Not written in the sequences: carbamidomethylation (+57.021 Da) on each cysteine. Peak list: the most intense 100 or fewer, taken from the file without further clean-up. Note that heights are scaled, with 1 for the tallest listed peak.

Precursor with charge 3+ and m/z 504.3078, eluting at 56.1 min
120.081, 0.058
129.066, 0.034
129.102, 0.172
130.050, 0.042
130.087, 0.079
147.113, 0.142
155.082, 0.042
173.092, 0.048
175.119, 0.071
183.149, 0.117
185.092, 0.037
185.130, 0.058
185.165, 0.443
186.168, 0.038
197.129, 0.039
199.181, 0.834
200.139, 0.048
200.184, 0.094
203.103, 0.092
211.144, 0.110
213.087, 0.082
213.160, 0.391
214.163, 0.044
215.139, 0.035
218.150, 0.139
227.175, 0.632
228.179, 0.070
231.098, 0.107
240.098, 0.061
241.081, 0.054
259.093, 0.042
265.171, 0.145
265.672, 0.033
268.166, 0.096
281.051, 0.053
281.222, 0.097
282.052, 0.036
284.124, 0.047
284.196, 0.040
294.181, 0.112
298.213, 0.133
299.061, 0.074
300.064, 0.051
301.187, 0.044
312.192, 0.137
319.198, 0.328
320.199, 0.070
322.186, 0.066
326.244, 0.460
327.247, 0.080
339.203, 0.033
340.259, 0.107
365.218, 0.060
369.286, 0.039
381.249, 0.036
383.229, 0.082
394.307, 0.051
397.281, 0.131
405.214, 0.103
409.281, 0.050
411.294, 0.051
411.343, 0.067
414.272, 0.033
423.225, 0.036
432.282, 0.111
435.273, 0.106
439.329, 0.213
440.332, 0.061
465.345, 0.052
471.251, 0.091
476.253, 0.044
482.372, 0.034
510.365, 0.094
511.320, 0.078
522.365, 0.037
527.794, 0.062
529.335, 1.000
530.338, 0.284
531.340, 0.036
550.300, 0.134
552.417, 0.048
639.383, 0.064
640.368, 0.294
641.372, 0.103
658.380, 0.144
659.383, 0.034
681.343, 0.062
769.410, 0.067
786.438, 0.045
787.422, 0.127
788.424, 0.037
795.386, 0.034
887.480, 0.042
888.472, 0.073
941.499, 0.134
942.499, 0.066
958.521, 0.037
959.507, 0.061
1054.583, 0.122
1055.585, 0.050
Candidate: LLVILATEQ[Deamidated]PLTAK
Posterior probability: 0.99
Not ruled out: n/a
Matched intensity: 80%
Backbone bonds with an ion: 12 of 13
From protein: Nucleotide exchange factor SIL1 (SIL1, Q9H173)
Location: 273-286
Peaks accounted for:
129.10  y1-H2O
130.09  y1-NH3
147.11  y1
155.08  int. AT-H2O
173.09  int. AT
183.15  int. PL-CO
185.13  int. LA
185.17  int. LV-CO
186.17  int. LV-CO+i
197.13  int. LT-H2O
199.18  a2
200.14  y2-H2O
200.18  a2+i
203.10  int. TE-CO
211.14  int. PL
213.09  int. TE-H2O
213.16  int. LV
214.16  int. LV+i
215.14  int. LT
218.15  y2
227.18  b2
228.18  b2+i
231.10  int. TE
241.08  int. EQ[Deamidated]-H2O
259.09  int. EQ[Deamidated]
265.17  y5(2+)
265.67  y5(2+)+i
294.18  int. PLT-H2O
298.21  int. ILA
301.19  y3-H2O
312.19  int. PLT
319.20  y3
320.20  y3+i
326.24  b3
327.25  b3+i
383.23  int. PLTA
397.28  int. VILA
414.27  y4-H2O
432.28  y4
439.33  b4
440.33  b4+i
471.25  y9-H2O(2+)
511.32  y5-H2O
527.79  y10-H2O(2+)
529.34  y5
530.34  y5+i
531.34  y5+2i
552.42  b5
640.37  y6-H2O
641.37  y6-H2O+i
658.38  y6
659.38  y6+i
769.41  y7-H2O
787.42  y7
788.42  y7+i
888.47  y8
941.50  y9-H2O
942.50  y9-H2O+i
959.51  y9
1054.58  y10-H2O
1055.59  y10-H2O+i

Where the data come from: organism=Homo sapiens. Proteins were proteolysed with trypsin. Fragmentation type: HCD.